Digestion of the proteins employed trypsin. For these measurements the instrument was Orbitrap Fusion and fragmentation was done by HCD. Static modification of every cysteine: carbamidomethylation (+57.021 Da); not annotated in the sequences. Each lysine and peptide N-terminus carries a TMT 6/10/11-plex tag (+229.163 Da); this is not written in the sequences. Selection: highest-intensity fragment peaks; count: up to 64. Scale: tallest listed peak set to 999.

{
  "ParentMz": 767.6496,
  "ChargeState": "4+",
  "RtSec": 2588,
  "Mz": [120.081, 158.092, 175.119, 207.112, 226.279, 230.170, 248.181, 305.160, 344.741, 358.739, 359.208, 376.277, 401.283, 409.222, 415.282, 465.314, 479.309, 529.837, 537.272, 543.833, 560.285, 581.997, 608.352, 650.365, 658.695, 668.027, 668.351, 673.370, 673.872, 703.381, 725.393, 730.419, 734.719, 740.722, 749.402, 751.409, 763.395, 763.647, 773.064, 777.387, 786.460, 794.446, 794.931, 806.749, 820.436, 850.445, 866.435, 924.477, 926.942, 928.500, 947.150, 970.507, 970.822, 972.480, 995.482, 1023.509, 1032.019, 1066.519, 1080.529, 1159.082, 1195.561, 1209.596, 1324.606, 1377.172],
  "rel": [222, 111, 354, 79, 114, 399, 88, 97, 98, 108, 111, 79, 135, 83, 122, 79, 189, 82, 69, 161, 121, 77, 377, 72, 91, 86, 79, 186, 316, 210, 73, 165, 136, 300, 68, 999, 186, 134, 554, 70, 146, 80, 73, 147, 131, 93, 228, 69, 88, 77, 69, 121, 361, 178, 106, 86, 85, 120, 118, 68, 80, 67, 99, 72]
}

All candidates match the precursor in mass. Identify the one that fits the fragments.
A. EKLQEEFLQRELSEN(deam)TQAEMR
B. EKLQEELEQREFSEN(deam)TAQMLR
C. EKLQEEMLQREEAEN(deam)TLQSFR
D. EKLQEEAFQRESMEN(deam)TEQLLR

Best fit: C

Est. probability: 0.99
Fragment ions: 175.119 y1, 409.222 y3, 537.272 y4, 650.365 y5, 751.409 y6, 866.435 y7, 995.482 y8, 1066.519 y9, 1195.561 y10, 1324.606 y11, 926.942 y15²⁺, 359.208 b1, 358.739 b2²⁺, 415.282 b3²⁺, 479.309 b4²⁺, 543.833 b5²⁺, 608.352 b6²⁺, 673.872 b7²⁺, 730.419 b8²⁺, 794.446 b9²⁺, 581.997 b10³⁺, 668.027 b12³⁺, 734.719 b14³⁺, 1159.082 b15²⁺, 773.064 b15³⁺, 1209.596 b16²⁺, 806.749 b16³⁺, 158.092 y1-NH3, 305.160 y2-NH3, 928.500 b11-NH3²⁺, 763.395 prec-NH3⁴⁺, 120.081 immonium F, 230.170 whole tag, 763.647 prec-NH3⁴⁺ iso1